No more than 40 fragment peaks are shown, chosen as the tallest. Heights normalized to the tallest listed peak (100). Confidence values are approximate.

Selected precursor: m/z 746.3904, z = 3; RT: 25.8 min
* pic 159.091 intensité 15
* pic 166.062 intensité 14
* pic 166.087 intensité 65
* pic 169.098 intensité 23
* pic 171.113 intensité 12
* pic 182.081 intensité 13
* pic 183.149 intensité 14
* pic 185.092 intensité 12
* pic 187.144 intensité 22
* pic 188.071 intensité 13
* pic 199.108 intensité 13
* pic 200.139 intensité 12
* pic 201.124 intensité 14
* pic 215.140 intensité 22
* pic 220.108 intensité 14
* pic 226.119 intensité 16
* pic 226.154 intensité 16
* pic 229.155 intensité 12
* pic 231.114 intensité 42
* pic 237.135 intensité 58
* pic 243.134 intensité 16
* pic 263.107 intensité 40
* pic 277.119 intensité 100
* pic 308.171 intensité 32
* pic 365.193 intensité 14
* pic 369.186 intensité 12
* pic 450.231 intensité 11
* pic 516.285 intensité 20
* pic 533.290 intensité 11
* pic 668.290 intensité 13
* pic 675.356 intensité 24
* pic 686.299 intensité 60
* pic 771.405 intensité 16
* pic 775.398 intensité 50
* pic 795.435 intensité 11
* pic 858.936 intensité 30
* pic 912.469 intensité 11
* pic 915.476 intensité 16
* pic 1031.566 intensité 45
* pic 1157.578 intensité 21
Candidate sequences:
1) VHAGPAAAKEVPPSSTTDLIEF (0.90)
Modifications: none
Calculated mass: 2236.1376 Da
Intensity explained: 53%
Bonds covered: 9 of 21
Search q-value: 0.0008
Protein match: Uncharacterized protein (NITMOv2_4475, A0A0K2GIZ3)
Position in protein: 103-124
Taxon: Nitrospira moscoviensis
Order not shown by the fragments: V1-H2, P5-A6, K9-V11, P12-D18, I20-E21
Peak identities:
* pic 159.091 intensité 15 [n/a]
* pic 166.062 intensité 14 [n/a]
* pic 166.087 intensité 65 [y1]
* pic 169.098 intensité 23 [PA internal]
* pic 171.113 intensité 12 [n/a]
* pic 182.081 intensité 13 [n/a]
* pic 183.149 intensité 14 [n/a]
* pic 185.092 intensité 12 [PS internal]
* pic 187.144 intensité 22 [n/a]
* pic 188.071 intensité 13 [n/a]
* pic 199.108 intensité 13 [n/a]
* pic 200.139 intensité 12 [AK internal]
* pic 201.124 intensité 14 [n/a]
* pic 215.140 intensité 22 [IE-CO internal]
* pic 220.108 intensité 14 [n/a]
* pic 226.119 intensité 16 [AGP internal]
* pic 226.154 intensité 16 [n/a]
* pic 229.155 intensité 12 [n/a]
* pic 231.114 intensité 42 [n/a]
* pic 237.135 intensité 58 [b2]
* pic 243.134 intensité 16 [IE internal]
* pic 263.107 intensité 40 [n/a]
* pic 277.119 intensité 100 [y2-H2O]
* pic 308.171 intensité 32 [b3]
* pic 365.193 intensité 14 [b4]
* pic 369.186 intensité 12 [n/a]
* pic 450.231 intensité 11 [n/a]
* pic 516.285 intensité 20 [b11++]
* pic 533.290 intensité 11 [b6]
* pic 668.290 intensité 13 [n/a]
* pic 675.356 intensité 24 [b8]
* pic 686.299 intensité 60 [n/a]
* pic 771.405 intensité 16 [n/a]
* pic 775.398 intensité 50 [n/a]
* pic 795.435 intensité 11 [n/a]
* pic 858.936 intensité 30 [b18++]
* pic 912.469 intensité 11 [n/a]
* pic 915.476 intensité 16 [b19++]
* pic 1031.566 intensité 45 [b11]
* pic 1157.578 intensité 21 [n/a]

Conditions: organism=Nitrospira moscoviensis. Conditions of this sample: strain: M-1; genome: NZ_CP011801.1; material: cells; medium: NOB mineral salts medium with nitrite; setting: membrane bioreactor, steady state; extract: membrane protein fraction (DDM solubilised). For digestion, chymotrypsin was used. Note that the instrument was Q Exactive.